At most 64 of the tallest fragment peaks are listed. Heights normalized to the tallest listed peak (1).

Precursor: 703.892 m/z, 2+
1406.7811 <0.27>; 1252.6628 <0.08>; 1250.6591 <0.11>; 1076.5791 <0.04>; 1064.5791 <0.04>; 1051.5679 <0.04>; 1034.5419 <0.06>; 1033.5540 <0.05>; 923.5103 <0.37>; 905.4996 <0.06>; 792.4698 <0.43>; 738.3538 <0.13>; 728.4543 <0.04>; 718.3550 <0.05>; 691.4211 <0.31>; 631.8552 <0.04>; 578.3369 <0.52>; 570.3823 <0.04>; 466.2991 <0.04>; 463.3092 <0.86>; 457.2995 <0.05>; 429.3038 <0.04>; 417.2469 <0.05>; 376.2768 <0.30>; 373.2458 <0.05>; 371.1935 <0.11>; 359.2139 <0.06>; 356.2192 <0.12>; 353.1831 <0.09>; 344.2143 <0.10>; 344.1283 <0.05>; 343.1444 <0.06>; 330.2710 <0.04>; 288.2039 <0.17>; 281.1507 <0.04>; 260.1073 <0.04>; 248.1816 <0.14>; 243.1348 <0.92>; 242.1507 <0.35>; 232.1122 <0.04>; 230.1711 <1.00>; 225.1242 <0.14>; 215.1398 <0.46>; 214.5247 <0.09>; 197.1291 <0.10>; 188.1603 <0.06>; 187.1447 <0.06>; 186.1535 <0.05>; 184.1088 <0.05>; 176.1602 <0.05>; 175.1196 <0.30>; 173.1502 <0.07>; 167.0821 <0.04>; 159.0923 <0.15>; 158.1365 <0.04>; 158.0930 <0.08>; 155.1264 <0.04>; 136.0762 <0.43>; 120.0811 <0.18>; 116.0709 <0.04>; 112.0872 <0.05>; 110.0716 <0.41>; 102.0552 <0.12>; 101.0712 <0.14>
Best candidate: IELQMTLDSK[+229.1629]
Confidence: confident
Mods: a TMT 6/10/11-plex tag on K10
Molecular formula: C58[13C]4H108N13[15N]O20S
Calculated mass: 1405.7690 Da
Matched intensity: 65%
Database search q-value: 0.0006
From protein: Rho-associated protein kinase 2 (ROCK2, O75116)
Protein's organism: Homo sapiens
Measured neutral mass: 1405.769 Da
Residues the ladder does not order: I1-E2
Peak identities: 101.0712 imm Q, 102.0552 imm E, 215.1398 a2+, 225.1242 b2-H2O+, 230.1711 intact tag, 232.1122 int(QM-CO), 242.1507 int(LQ), 243.1348 b2+, 260.1073 int(QM), 353.1831 int(ELQ-H2O), 356.2192 b3+, 371.1935 int(ELQ), 376.2768 y1+, 463.3092 y2+, 578.3369 y3+, 691.4211 y4+, 792.4698 y5+, 905.4996 y6-H2O+, 923.5103 y6+, 1033.5540 y7-H2O+, 1034.5419 y7-NH3+, 1051.5679 y7+, 1406.7811 p+

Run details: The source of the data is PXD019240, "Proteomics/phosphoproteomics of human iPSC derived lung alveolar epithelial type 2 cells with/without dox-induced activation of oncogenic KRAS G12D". Sampled organism(s): Homo sapiens. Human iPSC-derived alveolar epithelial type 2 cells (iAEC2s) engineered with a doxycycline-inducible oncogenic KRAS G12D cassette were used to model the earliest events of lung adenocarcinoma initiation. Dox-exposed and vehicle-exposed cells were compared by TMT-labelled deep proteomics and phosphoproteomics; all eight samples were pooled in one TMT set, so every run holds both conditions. Sample details: strain: iPSC line with NKX2-1 GFP and SFTPC tdTomato reporters; material: iPSC-derived alveolar epithelial type 2 cells; genotype: doxycycline-inducible KRAS G12D in AAVS1; extract: whole proteome; tmt mix: doxycycline vs vehicle. Enzyme used for proteolysis: trypsin. Instrument | Q Exactive HF-X. Fragment m/z values are singly charged equivalents where a charge could be assigned, and as recorded otherwise.